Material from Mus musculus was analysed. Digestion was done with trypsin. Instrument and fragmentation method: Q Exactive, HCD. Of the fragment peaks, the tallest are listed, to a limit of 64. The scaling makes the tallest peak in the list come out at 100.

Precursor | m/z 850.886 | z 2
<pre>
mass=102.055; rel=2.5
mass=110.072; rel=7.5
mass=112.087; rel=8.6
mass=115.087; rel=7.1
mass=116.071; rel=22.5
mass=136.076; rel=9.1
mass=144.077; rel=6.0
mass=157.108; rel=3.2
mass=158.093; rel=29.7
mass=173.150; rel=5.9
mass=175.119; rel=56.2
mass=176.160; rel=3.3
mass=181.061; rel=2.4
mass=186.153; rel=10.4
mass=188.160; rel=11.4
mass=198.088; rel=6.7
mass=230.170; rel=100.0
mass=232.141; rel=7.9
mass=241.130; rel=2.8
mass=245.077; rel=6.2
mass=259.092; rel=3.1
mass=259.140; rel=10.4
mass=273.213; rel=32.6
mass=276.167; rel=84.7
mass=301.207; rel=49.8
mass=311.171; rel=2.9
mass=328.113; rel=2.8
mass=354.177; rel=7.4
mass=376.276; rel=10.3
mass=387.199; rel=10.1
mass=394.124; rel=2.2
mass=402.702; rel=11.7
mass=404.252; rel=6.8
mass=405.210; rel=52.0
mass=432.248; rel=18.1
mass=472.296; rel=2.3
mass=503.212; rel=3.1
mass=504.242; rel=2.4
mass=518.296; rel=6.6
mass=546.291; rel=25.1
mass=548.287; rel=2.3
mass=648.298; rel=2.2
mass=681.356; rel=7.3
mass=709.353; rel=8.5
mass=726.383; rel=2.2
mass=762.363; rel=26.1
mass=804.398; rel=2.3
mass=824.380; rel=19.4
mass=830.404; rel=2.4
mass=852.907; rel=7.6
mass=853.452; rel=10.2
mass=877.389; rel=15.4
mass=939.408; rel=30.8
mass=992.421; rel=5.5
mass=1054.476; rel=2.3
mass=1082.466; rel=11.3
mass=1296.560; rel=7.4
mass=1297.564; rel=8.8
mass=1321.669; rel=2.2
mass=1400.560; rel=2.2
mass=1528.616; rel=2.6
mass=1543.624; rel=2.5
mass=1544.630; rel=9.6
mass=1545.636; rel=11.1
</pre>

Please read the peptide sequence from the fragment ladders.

The precursor ion at m/z 850.886 carries charge 2+, so its neutral mass is 1699.757 Da.

From a start of water plus a proton (19.018), the y ions read from the C-terminal end:
y1 175.119: +156.101 = R
y2 276.167: +101.048 = T
y3 405.210: +129.043 = E
y(n) 762.363: +357.153 = residues not identified by this step
y(n) 877.389: +115.026 = D
y(n) 992.421: +115.032 = D
y(n) 1400.560: +408.139 = residues not identified by this step
Final y -> MH+: 300.20 = A with the terminal +229.16

Reading from the N-terminal end, the b series starts at a proton (1.007):
b1 301.207: +300.200 = A with the terminal +229.16
b2 432.248: +131.041 = M
b3 546.291: +114.043 = N
b4 709.353: +163.062 = Y
b5 824.380: +115.027 = D
b6 939.408: +115.028 = D
b7 1082.466: +143.058 = E(+14.02)
b9 1296.560: +214.094 = possibly D + V
From the end of the b ladder to the whole peptide (MH+, less water): 386.19 = residues not identified by this step

Combined: (+229.16)-AMNYDDE(+14.02){214.094}ETR. These steps give only the mass of each gap.

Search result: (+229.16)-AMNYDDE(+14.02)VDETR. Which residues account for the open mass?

VD weighs 214.095, for the gap of 214.094.
Peptide mass: 1699.756 Da (calculated).

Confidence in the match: 0.90
Matched peaks: 102.06 [Imm-E], 112.09 [Imm-R-NH3], 136.08 [Imm-Y], 157.11 [y1-H2O], 158.09 [y1-NH3], 175.12 [y1], 230.17 [whole tag], 245.08 [internal-DE], 259.09 [internal-DE(+14.02)], 259.14 [y2-NH3], 273.21 [a1], 276.17 [y2], 301.21 [b1], 387.20 [y3-H2O], 394.12 [internal-YDD], 404.25 [a2], 405.21 [y3], 432.25 [b2], 503.21 [y4-NH3], 518.30 [a3], 546.29 [b3], 681.36 [a4], 709.35 [b4], 762.36 [y6], 824.38 [b5], 877.39 [y7], 939.41 [b6], 992.42 [y8], 1054.48 [a7], 1082.47 [b7], 1296.56 [b9], 1297.56 [b9 M+1], 1400.56 [y11]